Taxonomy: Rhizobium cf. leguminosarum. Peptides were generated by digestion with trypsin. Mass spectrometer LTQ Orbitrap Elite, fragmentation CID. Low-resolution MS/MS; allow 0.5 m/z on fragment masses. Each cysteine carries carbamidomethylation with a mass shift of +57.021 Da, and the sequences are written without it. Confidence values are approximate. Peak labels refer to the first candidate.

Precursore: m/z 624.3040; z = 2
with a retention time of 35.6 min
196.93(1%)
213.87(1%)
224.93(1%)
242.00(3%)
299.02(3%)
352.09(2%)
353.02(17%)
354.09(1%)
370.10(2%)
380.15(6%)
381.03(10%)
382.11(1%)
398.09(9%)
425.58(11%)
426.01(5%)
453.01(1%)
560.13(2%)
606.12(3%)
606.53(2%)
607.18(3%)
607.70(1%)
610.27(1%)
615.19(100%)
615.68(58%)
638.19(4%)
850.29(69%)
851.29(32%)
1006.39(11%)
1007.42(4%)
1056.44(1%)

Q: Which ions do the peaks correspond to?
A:
638.19	y5
850.29	y7 +PD
425.58	y7^2
1006.39	y9 +GV
242.00	b2 +QI
299.02	b3 +G
398.09	b4 +V
610.27	b6 +PD
380.15	b4-H2O
381.03	b4-NH3
615.19	precursor-H2O^2
382.11	b4-NH3 M+1
851.29	y7 M+1
1007.42	y9 M+1

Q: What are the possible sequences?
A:
  QIGVPDNAYDR: 0.99

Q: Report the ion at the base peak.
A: m/z 615.19 = precursor-H2O^2; the whole peptide after loss of water.

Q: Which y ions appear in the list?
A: y5, y7 and y9.

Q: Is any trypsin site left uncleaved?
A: Zero missed sites.

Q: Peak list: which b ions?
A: b2, b3, b4 and b6.